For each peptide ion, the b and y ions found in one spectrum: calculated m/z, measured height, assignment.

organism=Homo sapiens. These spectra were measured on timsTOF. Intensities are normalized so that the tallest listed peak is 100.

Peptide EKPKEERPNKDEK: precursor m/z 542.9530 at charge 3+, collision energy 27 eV
- 258.145 -> I=100 "b2"
- 276.155 -> I=67 "y2"
- 508.262 -> I=58 "y8²⁺"
- 636.831 -> I=71 "y10²⁺"
- 676.352 -> I=68 "b11²⁺"
- 685.357 -> I=97 "y11²⁺"
- 740.873 -> I=67 "b12²⁺"
- 1144.559 -> I=44 "y9"
- 1272.654 -> I=6 "y10"

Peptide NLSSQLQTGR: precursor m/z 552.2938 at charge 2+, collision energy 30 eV
- 333.188 -> I=58 "y3"
- 402.198 -> I=19 "b4"
- 461.247 -> I=35 "y4"
- 574.331 -> I=41 "y5"
- 643.341 -> I=27 "b6"
- 702.389 -> I=29 "y6"
- 789.421 -> I=29 "y7"
- 876.453 -> I=100 "y8"
- 989.537 -> I=4 "y9"

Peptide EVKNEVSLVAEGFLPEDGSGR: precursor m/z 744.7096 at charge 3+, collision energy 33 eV
- 359.162 -> I=71 "y7²⁺"
- 376.194 -> I=67 "y4"
- 393.703 -> I=34 "b7²⁺"
- 415.704 -> I=63 "y8²⁺"
- 450.245 -> I=54 "b8²⁺"
- 491.221 -> I=38 "y5"
- 499.779 -> I=31 "b9²⁺"
- 535.298 -> I=44 "b10²⁺"
- 620.263 -> I=41 "y6"
- 628.330 -> I=40 "b12²⁺"
- 667.323 -> I=56 "y13²⁺"
- 699.367 -> I=76 "b6"
- 717.316 -> I=100 "y7"
- 758.406 -> I=49 "b14²⁺"
- 830.400 -> I=29 "y8"
- 899.483 -> I=46 "b8"
- 977.469 -> I=41 "y9"
- 998.552 -> I=12 "b9"
- 1000.994 -> I=14 "b19²⁺"
- 1029.505 -> I=39 "b20²⁺"
- 1034.490 -> I=51 "y10"
- 1163.533 -> I=33 "y11"

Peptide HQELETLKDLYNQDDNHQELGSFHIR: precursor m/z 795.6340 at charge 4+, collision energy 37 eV
- 266.125 -> I=56 "b2"
- 508.251 -> I=50 "b4"
- 547.777 -> I=98 "b9²⁺"
- 572.330 -> I=74 "y4"
- 604.320 -> I=100 "b10²⁺"
- 612.318 -> I=8 "y10²⁺"
- 637.294 -> I=33 "b5"
- 659.362 -> I=54 "y5"
- 669.339 -> I=63 "y11²⁺"
- 716.384 -> I=68 "y6"
- 726.853 -> I=34 "y12²⁺"
- 738.342 -> I=29 "b6"
- 742.873 -> I=40 "b12²⁺"
- 829.468 -> I=26 "y7"
- 848.395 -> I=33 "y14²⁺"
- 851.426 -> I=26 "b7"
- 864.415 -> I=63 "b14²⁺"
- 905.417 -> I=69 "y15²⁺"
- 958.510 -> I=37 "y8"
- 978.950 -> I=84 "b16²⁺"
- 986.948 -> I=46 "y16²⁺"
- 1043.490 -> I=41 "y17²⁺"
- 1086.569 -> I=46 "y9"
- 1272.117 -> I=47 "y21²⁺"

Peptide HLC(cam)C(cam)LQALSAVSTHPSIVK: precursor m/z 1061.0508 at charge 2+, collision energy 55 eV
- 251.150 -> I=93 "b2"
- 411.181 -> I=67 "b3"
- 543.350 -> I=51 "y5"
- 684.296 -> I=33 "b5"
- 781.457 -> I=42 "y7"
- 812.354 -> I=96 "b6"
- 868.489 -> I=64 "y8"
- 883.391 -> I=48 "b7"
- 967.557 -> I=94 "y9"
- 1038.594 -> I=100 "y10"
- 1125.626 -> I=41 "y11"
- 1154.545 -> I=66 "b10"
- 1238.710 -> I=73 "y12"
- 1253.613 -> I=26 "b11"
- 1309.747 -> I=24 "y13"
- 1437.806 -> I=53 "y14"